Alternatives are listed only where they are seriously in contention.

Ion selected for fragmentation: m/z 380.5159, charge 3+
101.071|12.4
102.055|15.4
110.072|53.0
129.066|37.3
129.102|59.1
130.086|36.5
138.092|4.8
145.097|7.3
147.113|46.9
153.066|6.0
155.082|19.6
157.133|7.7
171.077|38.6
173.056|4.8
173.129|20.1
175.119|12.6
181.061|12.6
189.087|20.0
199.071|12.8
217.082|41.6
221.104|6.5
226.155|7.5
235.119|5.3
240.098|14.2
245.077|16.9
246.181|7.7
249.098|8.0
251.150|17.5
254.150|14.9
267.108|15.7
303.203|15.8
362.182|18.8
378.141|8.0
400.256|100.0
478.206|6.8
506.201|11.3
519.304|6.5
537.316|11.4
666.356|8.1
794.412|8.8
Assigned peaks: 147.113 [y1 +K] | 246.181 [y2 +V] | 303.203 [y3 +G] | 400.256 [y4 +P] | 537.316 [y5 +H] | 666.356 [y6 +E] | 794.412 [y7 +Q] | 217.082 [b2 +TD] | 129.102 [y1-H2O] | 130.086 [y1-NH3] | 199.071 [b2-H2O] | 189.087 [a2] | 155.082 [internal PG] | 235.119 [internal HP] | 245.077 [internal DE] | 249.098 [internal EH-H2O] | 254.150 [internal PGV] | 267.108 [internal EH] | 101.071 [immonium Q] | 102.055 [immonium E] | 110.072 [immonium H]
Ranking:
1. TDEQEHPGVK - 99%
Calculated mass: 1138.5255 Da; Precursor mass error: +0.4 ppm; Share of listed intensity explained: 68%; Bonds covered: 8 of 9; Residues whose order the peaks leave open: T1-D2

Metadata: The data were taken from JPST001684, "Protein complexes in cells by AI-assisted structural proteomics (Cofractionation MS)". Species sampled: Bacillus subtilis subsp. subtilis str. 168. Experimental condition: strain: 168. Proteins were subjected to digestion with trypsin. Instrument for these spectra: Q Exactive.